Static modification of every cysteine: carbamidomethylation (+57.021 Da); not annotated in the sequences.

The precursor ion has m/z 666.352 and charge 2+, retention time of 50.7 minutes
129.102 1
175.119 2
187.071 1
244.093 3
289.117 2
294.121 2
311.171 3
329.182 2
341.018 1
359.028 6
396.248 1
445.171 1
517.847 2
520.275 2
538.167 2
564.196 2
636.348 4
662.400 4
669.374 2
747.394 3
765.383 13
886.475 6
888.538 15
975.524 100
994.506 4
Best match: ADGIPIENYIAR - very strong
Monoisotopic mass: 1330.6881 Da
Intensity explained: 66%
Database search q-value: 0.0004
Residues whose order the peaks leave open: A1-D2, P5-I6, N8-A11
Annotation: y1 (175.119); b2 (187.071); b3 (244.093); y5 (636.348); y6 (765.383); y8 (975.524)

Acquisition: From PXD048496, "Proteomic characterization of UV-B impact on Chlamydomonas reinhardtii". Sample organism: Chlamydomonas reinhardtii. Sample details: material: cells, membrane-enriched pellet; treatment: control (UV-B blocked); time: 16 h; medium: High Salt Medium. Digestion of the proteins employed trypsin. The mass spectrometer was Q Exactive HF.